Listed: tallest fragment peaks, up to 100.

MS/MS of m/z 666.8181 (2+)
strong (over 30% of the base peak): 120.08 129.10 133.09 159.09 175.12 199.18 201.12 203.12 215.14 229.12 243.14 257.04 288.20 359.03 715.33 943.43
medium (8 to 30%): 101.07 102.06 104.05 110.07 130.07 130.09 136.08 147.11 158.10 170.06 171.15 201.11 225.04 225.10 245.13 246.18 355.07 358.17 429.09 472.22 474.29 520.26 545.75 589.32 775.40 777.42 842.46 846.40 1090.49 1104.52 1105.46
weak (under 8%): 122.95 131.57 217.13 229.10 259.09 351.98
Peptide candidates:
1. VEEEAWDLDVK	confident, 99%
Elemental formula: C59H89N13O22 | Monoisotopic mass: 1331.6245 Da | Intensity explained: 28% | Bond coverage: 6 of 10 | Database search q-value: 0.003 | Precursor neutral mass: 1331.622 Da | Residues the ladder does not order: V1-E2, E3-A5, L8-D9
Ion assignments: 102.06 = imm E, 129.10 = y1-H2O, 130.09 = y1-NH3, 147.11 = y1, 159.09 = imm W, 201.12 = a2, 229.12 = b2, 246.18 = y2, 474.29 = y4, 589.32 = y5, 775.40 = y6, 1104.52 = y9

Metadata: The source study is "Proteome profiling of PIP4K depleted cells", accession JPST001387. The sample is from Homo sapiens. Experimental condition: strain: U2OS; material: cells. The enzyme used for digestion was trypsin. Note that the instrument was Q Exactive.